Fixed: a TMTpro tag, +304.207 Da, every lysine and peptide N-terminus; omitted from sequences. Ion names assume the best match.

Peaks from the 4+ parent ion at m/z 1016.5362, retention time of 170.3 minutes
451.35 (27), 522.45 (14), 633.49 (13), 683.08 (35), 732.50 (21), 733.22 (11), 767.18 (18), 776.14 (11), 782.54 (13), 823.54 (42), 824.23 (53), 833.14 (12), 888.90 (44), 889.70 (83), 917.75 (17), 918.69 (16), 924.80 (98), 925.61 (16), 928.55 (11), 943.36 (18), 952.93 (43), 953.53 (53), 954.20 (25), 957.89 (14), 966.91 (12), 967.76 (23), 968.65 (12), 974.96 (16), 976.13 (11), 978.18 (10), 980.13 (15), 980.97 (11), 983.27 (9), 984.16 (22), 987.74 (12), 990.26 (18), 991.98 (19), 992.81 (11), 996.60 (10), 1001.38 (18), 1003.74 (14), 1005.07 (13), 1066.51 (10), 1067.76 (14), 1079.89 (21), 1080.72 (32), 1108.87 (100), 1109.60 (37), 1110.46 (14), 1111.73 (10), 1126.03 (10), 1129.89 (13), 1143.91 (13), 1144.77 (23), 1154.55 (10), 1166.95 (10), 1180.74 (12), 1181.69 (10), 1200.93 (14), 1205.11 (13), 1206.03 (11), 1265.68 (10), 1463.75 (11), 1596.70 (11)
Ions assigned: 451.35 y1, 522.45 y2, 782.54 y4, 1180.74 y8, 974.96 y15++, 1108.87 y18++, 1200.93 y20++, 1265.68 b9, 683.08 b10++, 1463.75 b11, 952.93 b16++, 633.49 b9++ or y3-H2O, 1181.69 y8 iso1
Best hit: DLDQASMEAVVSLLAGLPLQPEEGDGVELMEAK - highly likely, 90%
Mods: only the fixed ones | Chemical formula: C164[13C]14H294N38[15N]4O60S2 | Monoisotopic mass: 4062.1038 Da | Precursor error: +2.9 ppm | Matched intensity: 23% | Bond coverage: 11 of 32 | Protein's organism: Homo sapiens | Neutral mass: 4062.116 Da

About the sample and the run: Sample organism: Homo sapiens. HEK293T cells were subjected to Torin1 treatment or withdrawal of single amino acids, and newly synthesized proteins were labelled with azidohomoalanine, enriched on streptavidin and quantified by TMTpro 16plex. Proteins were proteolysed with trypsin. Spectra from Orbitrap Fusion Lumos, fragmentation method CID. Fragment masses are of low resolution, good to about 0.5 m/z.